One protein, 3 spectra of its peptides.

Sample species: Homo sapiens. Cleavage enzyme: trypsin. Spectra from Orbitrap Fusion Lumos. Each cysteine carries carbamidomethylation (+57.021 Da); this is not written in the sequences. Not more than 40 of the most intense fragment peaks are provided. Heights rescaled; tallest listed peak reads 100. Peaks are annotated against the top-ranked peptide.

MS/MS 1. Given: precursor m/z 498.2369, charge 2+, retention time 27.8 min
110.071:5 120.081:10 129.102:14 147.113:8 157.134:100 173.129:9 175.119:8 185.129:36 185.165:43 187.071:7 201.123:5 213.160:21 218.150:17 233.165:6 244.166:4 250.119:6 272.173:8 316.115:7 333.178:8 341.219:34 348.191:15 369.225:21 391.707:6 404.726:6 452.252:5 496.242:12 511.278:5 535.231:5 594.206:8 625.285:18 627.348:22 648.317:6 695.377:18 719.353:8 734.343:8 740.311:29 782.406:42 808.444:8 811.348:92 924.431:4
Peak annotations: a2 at 157.134, y7 at 811.348, b2 at 185.129, y6 at 740.311, y5 at 625.285, y2 at 218.150, y1-H2O at 129.102, y4 at 496.242, y3 at 333.178, y1 at 147.113, int ADE at 316.115, int AD at 187.071, y2-NH3 at 201.123, y8 at 924.431
Hits:
* ALADEYDAK (confidence 0.99)

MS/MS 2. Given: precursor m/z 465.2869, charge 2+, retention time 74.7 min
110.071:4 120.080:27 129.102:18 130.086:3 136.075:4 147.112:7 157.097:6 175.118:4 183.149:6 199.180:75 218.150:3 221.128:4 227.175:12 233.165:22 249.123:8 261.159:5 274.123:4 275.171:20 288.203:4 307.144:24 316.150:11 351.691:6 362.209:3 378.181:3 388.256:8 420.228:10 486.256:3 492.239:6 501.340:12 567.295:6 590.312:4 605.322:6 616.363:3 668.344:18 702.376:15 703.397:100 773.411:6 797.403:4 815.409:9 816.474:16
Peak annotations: y7 at 703.397, a2 at 199.180, y3 at 275.171, y1-H2O at 129.102, y8 at 816.474, b2 at 227.175, y5 at 501.340, int ISD at 316.150, y4 at 388.256, y1 at 147.112, y1-NH3 at 130.086, y6 at 616.363, y2 at 218.150
Hits:
* LISDLLGAK (confidence 0.99)

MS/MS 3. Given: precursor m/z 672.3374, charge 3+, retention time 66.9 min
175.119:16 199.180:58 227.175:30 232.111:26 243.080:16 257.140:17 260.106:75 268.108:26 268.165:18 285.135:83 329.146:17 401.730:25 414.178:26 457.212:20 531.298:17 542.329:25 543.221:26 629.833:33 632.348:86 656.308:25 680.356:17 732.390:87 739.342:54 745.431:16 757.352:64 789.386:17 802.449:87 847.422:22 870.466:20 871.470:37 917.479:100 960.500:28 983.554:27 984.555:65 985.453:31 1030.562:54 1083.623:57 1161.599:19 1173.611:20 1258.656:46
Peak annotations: y8 at 917.479, y7 at 802.449, y5 at 632.348, b2 at 285.135, b6 at 757.352, y9 at 1030.562, b6-H2O at 739.342, y11 at 1258.656, y11^2+ at 629.833, b8 at 985.453, b4 at 543.221, b3 at 414.178, y7^2+ at 401.730, b5 at 656.308, int PMLD at 457.212, y10 at 1161.599, y4 at 531.298, a2 at 257.140, y12^2+ at 680.356, y6 at 745.431
Hits:
* FHEEITPMLDGITNNRK (confidence 0.99)

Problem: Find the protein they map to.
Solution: Rod cGMP-specific 3',5'-cyclic phosphodiesterase subunit alpha (PDE6A, P16499).

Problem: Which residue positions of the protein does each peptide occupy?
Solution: LISDLLGAK (32-40), FHEEITPMLDGITNNRK (791-807), ALADEYDAK (811-819).

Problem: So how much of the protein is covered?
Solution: 35 of its 860 residues (4%).